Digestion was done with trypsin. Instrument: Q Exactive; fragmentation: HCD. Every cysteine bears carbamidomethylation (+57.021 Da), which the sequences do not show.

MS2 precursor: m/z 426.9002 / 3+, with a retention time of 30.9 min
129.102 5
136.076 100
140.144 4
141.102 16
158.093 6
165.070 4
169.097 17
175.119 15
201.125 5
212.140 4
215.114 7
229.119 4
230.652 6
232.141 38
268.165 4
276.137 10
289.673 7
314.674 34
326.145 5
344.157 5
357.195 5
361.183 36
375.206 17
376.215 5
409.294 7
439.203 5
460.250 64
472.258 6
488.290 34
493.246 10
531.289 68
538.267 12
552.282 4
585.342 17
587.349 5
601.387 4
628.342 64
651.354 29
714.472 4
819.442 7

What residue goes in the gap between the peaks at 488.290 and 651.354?
Here the gap is 163.064, a match for tyrosine (Y) with its residue mass of 163.063.

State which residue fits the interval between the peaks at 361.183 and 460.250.
A gap of 99.067 fits valine (V), residue mass 99.068.

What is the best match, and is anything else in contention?
M[Oxidation]KVIYPAVEGR, very strong, 99%

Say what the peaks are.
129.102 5 unknown
136.076 100 imm Y
140.144 4 unknown
141.102 16 int(PA-CO)
158.093 6 y1-NH3
165.070 4 unknown
169.097 17 int(PA)
175.119 15 y1
201.125 5 int(VE-CO)
212.140 4 b2-CH4SO
215.114 7 y2-NH3
229.119 4 int(VE)
230.652 6 unknown
232.141 38 y2
268.165 4 int(PAV)
276.137 10 b2
289.673 7 unknown
314.674 34 y6 2+
326.145 5 unknown
344.157 5 y3-NH3
357.195 5 b3-H2O
361.183 36 y3
375.206 17 b3
376.215 5 unknown
409.294 7 unknown
439.203 5 unknown
460.250 64 y4
472.258 6 unknown
488.290 34 b4
493.246 10 unknown
531.289 68 y5
538.267 12 unknown
552.282 4 unknown
585.342 17 unknown
587.349 5 unknown
601.387 4 unknown
628.342 64 y6
651.354 29 b5
714.472 4 unknown
819.442 7 b7